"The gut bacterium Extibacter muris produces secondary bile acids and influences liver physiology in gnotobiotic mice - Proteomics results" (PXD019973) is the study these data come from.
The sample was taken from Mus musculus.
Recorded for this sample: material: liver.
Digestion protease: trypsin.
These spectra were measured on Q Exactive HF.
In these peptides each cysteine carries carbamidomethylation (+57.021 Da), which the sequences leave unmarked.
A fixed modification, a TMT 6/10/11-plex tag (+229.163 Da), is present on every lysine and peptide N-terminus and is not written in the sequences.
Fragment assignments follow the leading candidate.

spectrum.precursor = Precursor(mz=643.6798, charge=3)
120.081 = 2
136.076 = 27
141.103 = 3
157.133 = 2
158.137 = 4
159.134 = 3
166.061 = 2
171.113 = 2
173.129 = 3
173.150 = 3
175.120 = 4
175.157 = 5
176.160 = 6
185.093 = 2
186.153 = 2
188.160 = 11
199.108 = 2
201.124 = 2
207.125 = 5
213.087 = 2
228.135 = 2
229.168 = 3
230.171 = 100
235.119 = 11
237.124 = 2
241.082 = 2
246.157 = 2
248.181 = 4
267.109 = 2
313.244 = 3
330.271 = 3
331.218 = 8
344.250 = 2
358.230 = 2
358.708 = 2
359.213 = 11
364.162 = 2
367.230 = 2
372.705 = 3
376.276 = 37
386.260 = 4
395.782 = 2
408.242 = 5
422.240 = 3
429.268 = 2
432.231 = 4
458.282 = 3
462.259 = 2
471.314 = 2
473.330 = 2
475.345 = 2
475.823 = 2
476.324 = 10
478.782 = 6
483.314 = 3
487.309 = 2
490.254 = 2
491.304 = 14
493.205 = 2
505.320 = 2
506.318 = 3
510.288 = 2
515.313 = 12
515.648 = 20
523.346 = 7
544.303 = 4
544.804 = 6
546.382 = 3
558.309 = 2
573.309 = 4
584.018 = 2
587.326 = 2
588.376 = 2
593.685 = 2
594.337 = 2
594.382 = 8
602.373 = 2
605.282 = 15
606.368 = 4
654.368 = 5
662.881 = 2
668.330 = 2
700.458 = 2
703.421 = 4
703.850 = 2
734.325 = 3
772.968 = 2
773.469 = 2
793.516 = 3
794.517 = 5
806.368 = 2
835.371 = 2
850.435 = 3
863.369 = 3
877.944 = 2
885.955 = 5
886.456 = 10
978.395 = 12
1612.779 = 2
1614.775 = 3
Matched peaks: y1 +K = 376.276 | y2 +F = 523.346 | y3 +A = 594.382 | y4(2+) +K = 476.324 | y7(2+) +EED = 662.881 | b1 +E = 359.213 | b2 +M = 490.254 | b3 +D = 605.282 | b4 +E = 734.325 | b5 +E = 863.369 | b6 +D = 978.395 | b7(2+) +K = 668.330 | b8(2+) +A = 703.850 | y2-NH3 = 506.318 | y7-NH3(2+) = 654.368 | a1 = 331.218 | a2 = 462.259 | a5 = 835.371 | imm. F = 120.081 | intact tag = 230.171
Leading candidate: EMDEEDKAFK
ID confidence: almost certain
Modifications: only the fixed ones
Chemical formula: C76[13C]12H140N15[15N]3O27S
Calculated monoisotopic mass: 1928.0170 Da
Bond coverage: 9 of 9
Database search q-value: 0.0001
Neutral mass: 1928.018 Da
Stretches of unproven order: none